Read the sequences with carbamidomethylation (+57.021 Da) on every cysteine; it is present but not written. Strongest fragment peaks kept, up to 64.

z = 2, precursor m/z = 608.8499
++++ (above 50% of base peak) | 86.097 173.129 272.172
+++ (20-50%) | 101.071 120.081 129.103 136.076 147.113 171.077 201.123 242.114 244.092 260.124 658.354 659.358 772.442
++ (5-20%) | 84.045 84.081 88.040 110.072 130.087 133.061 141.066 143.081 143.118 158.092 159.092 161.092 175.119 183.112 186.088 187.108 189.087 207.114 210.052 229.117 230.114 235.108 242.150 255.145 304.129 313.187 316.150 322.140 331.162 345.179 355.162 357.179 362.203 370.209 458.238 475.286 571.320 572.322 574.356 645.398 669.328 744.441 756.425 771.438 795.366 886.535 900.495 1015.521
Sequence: TSAALQAVLNTK (high)
Molecular formula: C52H93N15O18; Calculated mass: 1215.6823 Da; Precursor error: +2.4 ppm; Matched intensity: 37%; Bond coverage: 8 of 11; Organism: Caenorhabditis elegans; Measured neutral mass: 1215.685 Da; Order taken from the database: T1-S2, L5-Q6, N10-T11
Fragment matches:
84.045: immonium Q-NH3
84.081: immonium K-NH3
86.097: immonium L/I
101.071: immonium Q
129.103: y_1-H2O
130.087: y_1-NH3
147.113: y_1
161.092: a_2
171.077: b_2-H2O
189.087: b_2
230.114: SAA internal
242.114: b_3-H2O
260.124: b_3
313.187: ALQ internal
331.162: b_4
345.179: y_3-NH3
362.203: y_3
475.286: y_4
574.356: y_5
645.398: y_6
756.425: y_7-NH3
886.535: y_8
Likely co-fragmented peptide: SLDQLSLGEPR/2 at m/z 607.82, with y_1 175.119, b_2 201.123, y_2 272.172, b_3 316.150, y_4 458.238, y_5 571.320, y_6 658.354, y_7 771.438

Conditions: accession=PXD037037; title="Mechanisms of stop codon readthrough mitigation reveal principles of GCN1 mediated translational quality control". Organisms in this study: Caenorhabditis elegans and Homo sapiens. Cleaved with trypsin. Spectra were recorded on Q Exactive HF using HCD fragmentation.